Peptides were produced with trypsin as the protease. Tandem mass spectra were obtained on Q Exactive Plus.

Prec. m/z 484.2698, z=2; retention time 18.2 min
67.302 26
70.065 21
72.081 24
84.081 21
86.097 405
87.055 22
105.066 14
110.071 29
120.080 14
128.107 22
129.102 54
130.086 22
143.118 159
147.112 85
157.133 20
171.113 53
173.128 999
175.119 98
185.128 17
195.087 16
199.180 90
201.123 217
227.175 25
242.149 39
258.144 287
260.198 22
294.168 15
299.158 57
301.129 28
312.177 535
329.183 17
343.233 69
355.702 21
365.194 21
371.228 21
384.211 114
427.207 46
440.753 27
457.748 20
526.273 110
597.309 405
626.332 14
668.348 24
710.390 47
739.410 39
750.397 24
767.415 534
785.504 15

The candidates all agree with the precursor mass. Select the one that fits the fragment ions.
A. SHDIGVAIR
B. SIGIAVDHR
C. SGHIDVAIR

B
Ion matches (b and y): 2 for A, 14 for B and 2 for C.

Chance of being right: 0.99
Assignments:
a2 173.13
y2 312.18
y7 767.42
y5 597.31
imm. L/I 86.10
b3 258.14
b2 201.12
IG-CO internal 143.12
y7(2+) 384.21
y4 526.27
y1 175.12
a4 343.23
y5(2+) 299.16
IG internal 171.11
y6 710.39
y3 427.21
GIA internal 242.15
imm. H 110.07
y8(2+) 440.75
imm. V 72.08
b4 371.23
y6(2+) 355.70
IA-CO internal 157.13
IA internal 185.13
y2-H2O 294.17